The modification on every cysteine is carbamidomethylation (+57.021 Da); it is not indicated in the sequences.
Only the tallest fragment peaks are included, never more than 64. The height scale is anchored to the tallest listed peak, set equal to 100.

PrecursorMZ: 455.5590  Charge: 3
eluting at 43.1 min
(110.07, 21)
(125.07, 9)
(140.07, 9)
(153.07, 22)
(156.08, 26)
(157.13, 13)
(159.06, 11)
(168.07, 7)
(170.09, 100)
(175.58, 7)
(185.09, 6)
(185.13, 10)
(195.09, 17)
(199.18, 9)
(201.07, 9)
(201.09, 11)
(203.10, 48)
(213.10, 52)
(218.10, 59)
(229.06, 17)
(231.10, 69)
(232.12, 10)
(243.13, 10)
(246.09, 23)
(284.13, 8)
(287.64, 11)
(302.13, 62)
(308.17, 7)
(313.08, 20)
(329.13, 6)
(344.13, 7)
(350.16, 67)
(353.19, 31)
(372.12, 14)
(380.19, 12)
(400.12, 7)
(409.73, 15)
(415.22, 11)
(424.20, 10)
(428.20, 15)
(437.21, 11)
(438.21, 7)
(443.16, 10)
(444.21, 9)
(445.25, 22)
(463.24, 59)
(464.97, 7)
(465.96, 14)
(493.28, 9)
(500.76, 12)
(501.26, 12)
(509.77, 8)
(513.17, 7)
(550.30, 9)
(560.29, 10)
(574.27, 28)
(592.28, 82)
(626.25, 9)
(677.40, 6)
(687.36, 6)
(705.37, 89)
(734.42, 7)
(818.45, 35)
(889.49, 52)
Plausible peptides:
1) NMTEALLELHGH, probability 99%
PTMs: none
Calculated mass: 1363.6554 Da
Order not shown by the fragments: N1-M2
Marked peaks:
mz,ion
110.07,H immonium
156.08,y1
157.13,internal-AL-CO
175.58,y3++
185.13,internal-AL
195.09,y2-H2O
201.09,internal-EA
203.10,internal-TE-CO
213.10,y2
218.10,a2
229.06,b2-NH3
231.10,internal-TE
232.12,y4++
243.13,internal-LE
246.09,b2
284.13,internal-TEA-H2O
287.64,y5-H2O++
302.13,internal-TEA
308.17,internal-LHG
329.13,b3-H2O
350.16,y3
353.19,y6++
380.19,internal-ELH
409.73,y7++
415.22,internal-TEAL
437.21,internal-ELHG
445.25,y8++
463.24,y4
493.28,internal-LELH
500.76,y9-H2O++
501.26,y9-H2O++ isotope
509.77,y9++
560.29,y10++
574.27,y5-H2O
592.28,y5
687.36,y6-H2O
705.37,y6
818.45,y7
889.49,y8

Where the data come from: The specimen is from Homo sapiens. Dissociation method: HCD.